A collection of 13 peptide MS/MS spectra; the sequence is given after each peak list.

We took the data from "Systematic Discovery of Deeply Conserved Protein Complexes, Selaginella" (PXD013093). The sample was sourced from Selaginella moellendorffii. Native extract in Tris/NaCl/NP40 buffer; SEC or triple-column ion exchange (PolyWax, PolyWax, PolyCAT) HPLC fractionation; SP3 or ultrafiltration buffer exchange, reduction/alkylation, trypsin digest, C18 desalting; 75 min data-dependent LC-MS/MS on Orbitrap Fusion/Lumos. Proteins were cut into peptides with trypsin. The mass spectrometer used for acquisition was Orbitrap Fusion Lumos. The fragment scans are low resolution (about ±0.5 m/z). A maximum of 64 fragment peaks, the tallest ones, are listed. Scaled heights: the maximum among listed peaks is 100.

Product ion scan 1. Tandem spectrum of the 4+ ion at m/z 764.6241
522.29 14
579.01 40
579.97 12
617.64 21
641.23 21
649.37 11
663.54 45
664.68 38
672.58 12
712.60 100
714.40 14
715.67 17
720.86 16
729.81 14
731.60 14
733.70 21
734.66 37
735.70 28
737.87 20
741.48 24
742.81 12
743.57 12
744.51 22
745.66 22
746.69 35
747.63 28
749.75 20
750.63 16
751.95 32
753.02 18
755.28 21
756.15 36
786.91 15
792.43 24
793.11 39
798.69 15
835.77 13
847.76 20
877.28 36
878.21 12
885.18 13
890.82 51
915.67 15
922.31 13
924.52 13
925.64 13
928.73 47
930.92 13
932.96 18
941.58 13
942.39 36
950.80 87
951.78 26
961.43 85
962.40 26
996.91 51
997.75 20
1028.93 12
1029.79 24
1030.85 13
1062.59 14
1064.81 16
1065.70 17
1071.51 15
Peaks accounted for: y5 = 663.54, y6 = 734.66, y7 = 835.77, y9 = 1064.81, y19²⁺ = 1071.51, b10 = 915.67, b12²⁺ = 579.01, b17²⁺ = 877.28, b18²⁺ = 925.64, b20²⁺ = 996.91, b26³⁺ = 890.82, y8 or y17²⁺ = 950.80, b19²⁺ or b28³⁺ = 961.43
Putative peptide: GVHAM(+15.99)GGM(+15.99)AAQIPIRDDPAANDTAFELVR [99%]
Monoisotopic mass: 3054.4651 Da; Precursor error: +0.7 ppm; Explained intensity: 31%; Bond coverage: 9 of 28; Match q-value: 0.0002; Neutral mass: 3054.467 Da

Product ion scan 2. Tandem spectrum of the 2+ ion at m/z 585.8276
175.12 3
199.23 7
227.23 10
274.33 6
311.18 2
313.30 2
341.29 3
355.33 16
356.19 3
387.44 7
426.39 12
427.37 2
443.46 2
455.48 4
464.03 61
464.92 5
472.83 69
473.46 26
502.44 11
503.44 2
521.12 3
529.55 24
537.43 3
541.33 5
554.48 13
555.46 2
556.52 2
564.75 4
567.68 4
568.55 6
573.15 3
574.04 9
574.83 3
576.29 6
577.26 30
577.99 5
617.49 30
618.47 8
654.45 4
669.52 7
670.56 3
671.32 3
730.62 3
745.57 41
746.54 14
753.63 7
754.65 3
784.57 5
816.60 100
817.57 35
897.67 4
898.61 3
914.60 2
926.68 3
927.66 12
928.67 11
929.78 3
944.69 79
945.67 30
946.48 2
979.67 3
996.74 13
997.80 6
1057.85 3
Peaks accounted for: y1 = 175.12, y2 = 274.33, y3 = 387.44, y4 = 502.44, y5 = 617.49, y6 = 745.57, y7 = 816.60, y8 = 944.69, y8²⁺ = 472.83, y9 = 1057.85, y9²⁺ = 529.55, b2 = 227.23, b3 = 355.33, b4 = 426.39, b5 = 554.48, b6 = 669.52, b7 = 784.57, b8 = 897.67, b9 = 996.74, y8-H2O = 926.68, y8-NH3 = 927.66, y8-H2O²⁺ = 464.03, b5-NH3 = 537.43, b9-NH3 = 979.67, a2 = 199.23, parent-H2O²⁺ = 577.26, b3+i = 356.19, b4+i = 427.37, y4+i = 503.44, b5+i = 555.46, y5+i = 618.47, b6+i = 670.56, y6+i = 746.54, y7+i = 817.57, b8+i = 898.61, y8+i = 945.67, b9+i = 997.80
Putative peptide: ILQAQDDLVR [99%]
Monoisotopic mass: 1169.6404 Da; Precursor error: +0.2 ppm; Explained intensity: 84%; Bond coverage: 9 of 9; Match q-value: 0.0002; Species: Selaginella moellendorffii; Neutral mass: 1169.641 Da

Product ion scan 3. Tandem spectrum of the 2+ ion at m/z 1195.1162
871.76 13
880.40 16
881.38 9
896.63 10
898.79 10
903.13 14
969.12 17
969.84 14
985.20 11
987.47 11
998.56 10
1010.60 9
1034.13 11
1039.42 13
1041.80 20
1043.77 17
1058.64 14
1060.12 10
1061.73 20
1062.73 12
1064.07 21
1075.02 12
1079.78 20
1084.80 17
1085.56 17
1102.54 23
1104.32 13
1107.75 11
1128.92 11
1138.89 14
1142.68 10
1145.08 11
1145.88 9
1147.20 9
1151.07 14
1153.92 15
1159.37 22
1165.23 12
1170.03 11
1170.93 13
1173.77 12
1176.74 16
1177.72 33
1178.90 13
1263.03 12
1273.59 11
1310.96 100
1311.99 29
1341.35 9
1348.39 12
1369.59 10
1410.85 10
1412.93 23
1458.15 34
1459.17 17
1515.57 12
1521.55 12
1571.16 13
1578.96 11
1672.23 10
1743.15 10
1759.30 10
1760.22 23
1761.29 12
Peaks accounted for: y9 = 871.76, y11 = 1041.80, y14 = 1310.96, y15 = 1458.15, y16 = 1571.16, y17 = 1672.23, y18 = 1743.15, b12 = 1079.78, b13 = 1176.74, b12-H2O = 1061.73, b12-H2O+i = 1062.73, y14+i = 1311.99, y15+i = 1459.17
Putative peptide: SGSGGSITATLFPGDGIGPEIAASVK [90%]
Monoisotopic mass: 2388.2173 Da; Precursor error: +0.2 ppm; Explained intensity: 32%; Bond coverage: 8 of 25; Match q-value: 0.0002; Species: Selaginella moellendorffii; Neutral mass: 2388.218 Da

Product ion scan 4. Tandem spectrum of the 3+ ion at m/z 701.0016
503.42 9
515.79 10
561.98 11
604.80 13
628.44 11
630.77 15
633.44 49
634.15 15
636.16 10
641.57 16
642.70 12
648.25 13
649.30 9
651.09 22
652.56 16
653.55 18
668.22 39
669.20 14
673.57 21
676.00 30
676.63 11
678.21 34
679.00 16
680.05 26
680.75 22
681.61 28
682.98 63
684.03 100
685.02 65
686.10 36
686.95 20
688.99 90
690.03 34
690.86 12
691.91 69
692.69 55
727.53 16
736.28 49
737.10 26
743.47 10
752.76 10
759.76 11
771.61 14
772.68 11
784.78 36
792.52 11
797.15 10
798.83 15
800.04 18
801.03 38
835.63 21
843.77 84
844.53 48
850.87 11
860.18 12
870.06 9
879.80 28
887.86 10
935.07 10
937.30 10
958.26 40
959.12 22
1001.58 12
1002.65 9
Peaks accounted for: y19²⁺ = 736.28, y20²⁺ = 771.61, y21²⁺ = 800.04, y22²⁺ = 843.77, y25²⁺ = 958.26, y26²⁺ = 1001.58, y26³⁺ = 668.22, b15²⁺ = 515.79, b22²⁺ = 801.03
Putative peptide: VSSAASGAGGGGGGGGGGGDVKPEAGK [90%]
Monoisotopic mass: 2099.9832 Da; Precursor error: -0.1 ppm; Explained intensity: 19%; Bond coverage: 8 of 26; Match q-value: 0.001; Species: Selaginella moellendorffii; Neutral mass: 2099.983 Da

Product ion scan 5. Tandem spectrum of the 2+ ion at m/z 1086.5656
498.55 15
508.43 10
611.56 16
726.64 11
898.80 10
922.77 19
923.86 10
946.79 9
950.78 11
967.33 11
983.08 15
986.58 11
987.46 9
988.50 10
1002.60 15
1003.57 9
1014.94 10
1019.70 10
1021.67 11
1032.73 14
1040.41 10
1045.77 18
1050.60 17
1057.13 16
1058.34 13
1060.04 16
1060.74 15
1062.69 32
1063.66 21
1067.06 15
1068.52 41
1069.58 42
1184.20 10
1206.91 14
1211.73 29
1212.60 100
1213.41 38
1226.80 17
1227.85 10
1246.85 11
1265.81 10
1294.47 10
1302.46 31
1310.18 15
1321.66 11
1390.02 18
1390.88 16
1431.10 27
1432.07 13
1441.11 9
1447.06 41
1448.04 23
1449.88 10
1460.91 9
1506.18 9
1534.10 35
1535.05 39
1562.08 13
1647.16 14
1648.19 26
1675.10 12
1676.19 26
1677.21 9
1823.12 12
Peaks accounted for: y5 = 611.56, y10 = 1226.80, y11 = 1390.02, y12 = 1447.06, y13 = 1534.10, y14 = 1647.16, b9 = 726.64, b11 = 946.79, b16 = 1562.08, b17 = 1675.10, b7-H2O = 508.43, y4 or a7 = 498.55, y10+i = 1227.85, y11+i = 1390.88, y12+i = 1448.04, y13+i = 1535.05
Putative peptide: AVAGAGVLSGYDQMQLIFFGK [90%]
Monoisotopic mass: 2171.1085 Da; Precursor error: +3.7 ppm; Explained intensity: 26%; Bond coverage: 7 of 20; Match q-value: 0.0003; Species: Selaginella moellendorffii; Neutral mass: 2171.117 Da

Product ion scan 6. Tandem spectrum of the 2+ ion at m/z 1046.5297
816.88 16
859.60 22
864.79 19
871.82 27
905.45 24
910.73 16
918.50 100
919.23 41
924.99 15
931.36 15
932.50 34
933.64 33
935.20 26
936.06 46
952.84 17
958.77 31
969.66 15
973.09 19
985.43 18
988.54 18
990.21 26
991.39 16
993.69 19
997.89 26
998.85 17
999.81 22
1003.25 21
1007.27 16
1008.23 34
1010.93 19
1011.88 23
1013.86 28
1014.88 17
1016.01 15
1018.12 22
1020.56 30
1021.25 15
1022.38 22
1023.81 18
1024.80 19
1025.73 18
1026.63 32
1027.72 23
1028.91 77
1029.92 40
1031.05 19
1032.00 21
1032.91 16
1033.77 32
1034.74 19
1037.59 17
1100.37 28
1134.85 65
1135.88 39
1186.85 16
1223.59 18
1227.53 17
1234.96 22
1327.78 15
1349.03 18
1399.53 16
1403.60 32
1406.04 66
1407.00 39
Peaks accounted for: y9 = 932.50, y10 = 1033.77, y11 = 1134.85, y13 = 1349.03, y14 = 1406.04, b8 = 859.60, b9 = 958.77, y10+i = 1034.74, y11+i = 1135.88, y14+i = 1407.00
Putative peptide: MLVDDIGDVTTTNDGATILK [90%]
Monoisotopic mass: 2091.0406 Da; Precursor error: +2.1 ppm; Explained intensity: 22%; Bond coverage: 6 of 19; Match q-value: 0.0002; Neutral mass: 2091.045 Da

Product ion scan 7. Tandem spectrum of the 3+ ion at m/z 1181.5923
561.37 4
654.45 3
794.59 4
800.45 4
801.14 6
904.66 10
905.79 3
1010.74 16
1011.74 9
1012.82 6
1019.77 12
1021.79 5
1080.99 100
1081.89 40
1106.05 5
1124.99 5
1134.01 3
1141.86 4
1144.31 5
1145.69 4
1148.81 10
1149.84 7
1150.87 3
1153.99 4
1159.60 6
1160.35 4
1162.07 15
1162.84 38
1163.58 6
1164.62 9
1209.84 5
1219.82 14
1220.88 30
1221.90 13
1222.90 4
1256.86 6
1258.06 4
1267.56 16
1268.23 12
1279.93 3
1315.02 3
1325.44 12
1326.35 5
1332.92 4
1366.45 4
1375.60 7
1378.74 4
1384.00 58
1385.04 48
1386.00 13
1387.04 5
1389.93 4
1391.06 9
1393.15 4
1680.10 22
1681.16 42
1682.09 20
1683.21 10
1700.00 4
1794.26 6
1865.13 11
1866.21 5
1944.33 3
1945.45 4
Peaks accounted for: y8 = 904.66, y9 = 1019.77, y10 = 1148.81, y11 = 1219.82, y12 = 1332.92, y13 = 1389.93, y21²⁺ = 1080.99, y24²⁺ = 1267.56, y26²⁺ = 1375.60, y33²⁺ = 1680.10, b9 = 794.59, b11 = 1010.74, b13 = 1220.88, b14 = 1384.00, y23-H2O²⁺ = 1209.84, y26-H2O²⁺ = 1366.45, y8+i = 905.79, b11+i = 1011.74, y10+i = 1149.84, b13+i = 1221.90, b14+i = 1385.04
Putative peptide: IAGGPLGEVTDPIYPGGSFDPLGLAEDPEAFAELK [90%]
Monoisotopic mass: 3541.7504 Da; Precursor error: +1.3 ppm; Explained intensity: 52%; Bond coverage: 11 of 34; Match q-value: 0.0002; Neutral mass: 3541.755 Da

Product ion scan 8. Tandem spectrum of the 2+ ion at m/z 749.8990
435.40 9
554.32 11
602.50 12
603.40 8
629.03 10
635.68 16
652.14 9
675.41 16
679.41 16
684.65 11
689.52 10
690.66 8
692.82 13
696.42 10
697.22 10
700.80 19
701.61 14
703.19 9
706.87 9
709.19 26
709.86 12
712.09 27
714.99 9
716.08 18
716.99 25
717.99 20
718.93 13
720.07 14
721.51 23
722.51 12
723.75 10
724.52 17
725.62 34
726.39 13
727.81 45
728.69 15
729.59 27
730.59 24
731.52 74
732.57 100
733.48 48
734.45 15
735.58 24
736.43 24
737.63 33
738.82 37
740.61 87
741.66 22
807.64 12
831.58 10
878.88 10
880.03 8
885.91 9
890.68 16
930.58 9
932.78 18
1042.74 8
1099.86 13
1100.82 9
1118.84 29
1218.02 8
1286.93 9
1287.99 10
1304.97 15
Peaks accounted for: y6 = 602.50, y8 = 831.58, y9 = 932.78, y11 = 1118.84, y12 = 1218.02, y13 = 1304.97, parent-H2O²⁺ = 740.61
Putative peptide: GHSVSVTNDGATILK [98%]
Monoisotopic mass: 1497.7787 Da; Precursor error: +3.2 ppm; Explained intensity: 14%; Bond coverage: 6 of 14; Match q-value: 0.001; Neutral mass: 1497.783 Da

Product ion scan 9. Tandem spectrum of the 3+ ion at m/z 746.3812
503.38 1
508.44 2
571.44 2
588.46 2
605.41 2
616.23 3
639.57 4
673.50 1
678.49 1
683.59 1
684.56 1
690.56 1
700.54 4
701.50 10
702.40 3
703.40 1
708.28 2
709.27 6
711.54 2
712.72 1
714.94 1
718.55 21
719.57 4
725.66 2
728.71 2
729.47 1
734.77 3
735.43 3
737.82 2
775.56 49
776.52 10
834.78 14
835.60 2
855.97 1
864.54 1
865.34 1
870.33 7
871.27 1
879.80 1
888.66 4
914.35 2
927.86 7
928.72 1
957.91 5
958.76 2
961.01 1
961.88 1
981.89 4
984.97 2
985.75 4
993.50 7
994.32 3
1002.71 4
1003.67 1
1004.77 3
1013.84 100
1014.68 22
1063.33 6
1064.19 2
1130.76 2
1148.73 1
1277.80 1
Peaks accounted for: no assignments
Putative peptide: DHASVQINVGHLDSQGVYIGK [85%]
Monoisotopic mass: 2236.1236 Da; Precursor error: -0.8 ppm; Explained intensity: 0%; Bond coverage: 0 of 20; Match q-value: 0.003; Species: Selaginella moellendorffii; Neutral mass: 2236.122 Da

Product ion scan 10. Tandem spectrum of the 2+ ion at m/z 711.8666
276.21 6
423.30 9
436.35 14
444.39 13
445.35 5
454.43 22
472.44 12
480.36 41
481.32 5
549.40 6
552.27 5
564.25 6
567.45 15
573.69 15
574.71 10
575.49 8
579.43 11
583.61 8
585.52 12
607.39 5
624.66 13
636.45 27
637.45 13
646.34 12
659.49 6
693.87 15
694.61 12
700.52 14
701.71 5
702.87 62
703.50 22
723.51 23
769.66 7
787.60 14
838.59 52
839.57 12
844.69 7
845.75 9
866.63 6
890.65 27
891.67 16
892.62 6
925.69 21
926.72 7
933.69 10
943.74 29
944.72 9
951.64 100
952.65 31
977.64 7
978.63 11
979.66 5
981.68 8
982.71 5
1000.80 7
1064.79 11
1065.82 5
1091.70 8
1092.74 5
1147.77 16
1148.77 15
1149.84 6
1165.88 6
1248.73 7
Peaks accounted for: y2 = 276.21, y3 = 423.30, y4 = 480.36, y5 = 579.43, y6 = 636.45, y7 = 723.51, y8 = 838.59, y9 = 951.64, y10 = 1064.79, y11 = 1165.88, y11²⁺ = 583.61, b5 = 472.44, b6 = 585.52, b7 = 700.52, b8 = 787.60, b9 = 844.69, b10 = 943.74, b11 = 1000.80, b12 = 1147.77, b13 = 1248.73, y9-H2O = 933.69, b5-H2O = 454.43, b6-H2O = 567.45, b8-H2O = 769.66, b10-H2O = 925.69, a5 = 444.39, parent-H2O²⁺ = 702.87, y4+i = 481.32, y6+i = 637.45, b7+i = 701.71, y8+i = 839.57, b10-H2O+i = 926.72, b10+i = 944.72, y9+i = 952.65, y10+i = 1065.82
Putative peptide: GTVTIIDSGVGM(+15.99)TR [99%]
Monoisotopic mass: 1421.7184 Da; Precursor error: +0.2 ppm; Explained intensity: 69%; Bond coverage: 11 of 13; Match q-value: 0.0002; Neutral mass: 1421.719 Da

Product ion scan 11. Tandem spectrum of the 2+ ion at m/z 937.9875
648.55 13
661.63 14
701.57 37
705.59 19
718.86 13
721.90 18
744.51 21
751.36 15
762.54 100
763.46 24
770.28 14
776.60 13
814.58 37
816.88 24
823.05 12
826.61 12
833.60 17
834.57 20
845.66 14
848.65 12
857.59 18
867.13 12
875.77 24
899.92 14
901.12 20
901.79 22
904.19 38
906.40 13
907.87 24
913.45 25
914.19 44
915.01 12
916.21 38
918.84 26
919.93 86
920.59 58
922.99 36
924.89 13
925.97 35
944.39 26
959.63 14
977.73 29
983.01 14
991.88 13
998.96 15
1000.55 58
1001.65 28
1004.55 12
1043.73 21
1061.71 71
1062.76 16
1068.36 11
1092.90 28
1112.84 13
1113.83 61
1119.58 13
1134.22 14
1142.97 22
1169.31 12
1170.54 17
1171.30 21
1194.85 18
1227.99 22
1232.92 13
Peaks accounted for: y6 = 648.55, y7 = 705.59, y8 = 762.54, y9 = 875.77, y10 = 1061.71, b6 = 701.57, b7 = 814.58, b8 = 1000.55, b9 = 1113.83, y8+i = 763.46, b8+i = 1001.65, y10+i = 1062.76
Putative peptide: (-17.03)-QIIAEYIWIGGSGTDIR [90%]
Monoisotopic mass: 1873.9574 Da; Precursor error: +1.6 ppm; Explained intensity: 31%; Bond coverage: 6 of 16; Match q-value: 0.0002; Neutral mass: 1873.960 Da

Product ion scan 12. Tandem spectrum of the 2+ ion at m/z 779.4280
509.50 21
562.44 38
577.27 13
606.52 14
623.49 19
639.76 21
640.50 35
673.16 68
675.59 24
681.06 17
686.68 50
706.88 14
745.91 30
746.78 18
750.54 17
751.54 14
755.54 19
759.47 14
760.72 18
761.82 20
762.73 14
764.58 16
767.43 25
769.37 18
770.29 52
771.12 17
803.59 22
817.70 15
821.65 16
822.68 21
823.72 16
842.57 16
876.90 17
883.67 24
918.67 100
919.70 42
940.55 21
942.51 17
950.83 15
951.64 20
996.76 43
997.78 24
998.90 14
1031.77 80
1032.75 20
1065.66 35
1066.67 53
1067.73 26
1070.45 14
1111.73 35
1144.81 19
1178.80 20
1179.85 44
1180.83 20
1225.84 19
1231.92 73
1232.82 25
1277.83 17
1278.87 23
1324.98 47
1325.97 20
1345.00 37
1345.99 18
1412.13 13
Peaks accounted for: y5 = 562.44, y6 = 675.59, y7 = 803.59, y8 = 918.67, y9 = 1031.77, y10 = 1144.81, y11 = 1231.92, y12 = 1345.00, y12²⁺ = 673.16, b6 = 640.50, b7 = 755.54, b8 = 883.67, b9 = 996.76, b10 = 1111.73, b11 = 1225.84, b12 = 1324.98, b5-H2O = 509.50, b6-NH3 = 623.49, parent-H2O²⁺ = 770.29, y8+i = 919.70, b9+i = 997.78, y9+i = 1032.75, y11+i = 1232.82, b12+i = 1325.97, y12+i = 1345.99
Putative peptide: NVISLLDQIDNVSK [99%]
Monoisotopic mass: 1556.8410 Da; Precursor error: +0.3 ppm; Explained intensity: 53%; Bond coverage: 11 of 13; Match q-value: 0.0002; Neutral mass: 1556.841 Da

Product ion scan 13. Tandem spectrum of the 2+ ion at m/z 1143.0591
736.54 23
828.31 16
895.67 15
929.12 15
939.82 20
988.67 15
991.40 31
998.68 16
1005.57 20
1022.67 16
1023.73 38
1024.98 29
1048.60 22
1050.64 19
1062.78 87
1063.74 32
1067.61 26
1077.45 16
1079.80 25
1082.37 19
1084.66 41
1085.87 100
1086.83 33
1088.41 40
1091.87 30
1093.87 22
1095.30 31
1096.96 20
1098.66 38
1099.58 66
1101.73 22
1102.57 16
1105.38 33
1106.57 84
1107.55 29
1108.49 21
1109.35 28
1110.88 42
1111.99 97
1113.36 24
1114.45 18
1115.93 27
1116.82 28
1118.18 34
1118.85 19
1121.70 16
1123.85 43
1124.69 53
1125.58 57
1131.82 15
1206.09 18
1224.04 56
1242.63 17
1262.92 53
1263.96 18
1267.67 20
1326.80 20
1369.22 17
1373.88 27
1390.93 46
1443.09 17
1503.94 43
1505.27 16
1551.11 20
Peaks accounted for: y6 = 736.54, y9 = 1062.78, y11 = 1262.92, y12 = 1390.93, y13 = 1503.94, b9 = 895.67, b10 = 1023.73, b12 = 1224.04, y10-H2O = 1131.82, y12-NH3 = 1373.88, b11-H2O = 1118.85, y9+i = 1063.74, y11+i = 1263.96
Putative peptide: GPAGEQIELQISPNDSVM(+15.99)DLR [90%]
Monoisotopic mass: 2284.1005 Da; Precursor error: +1.4 ppm; Explained intensity: 23%; Bond coverage: 5 of 20; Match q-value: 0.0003; Neutral mass: 2284.104 Da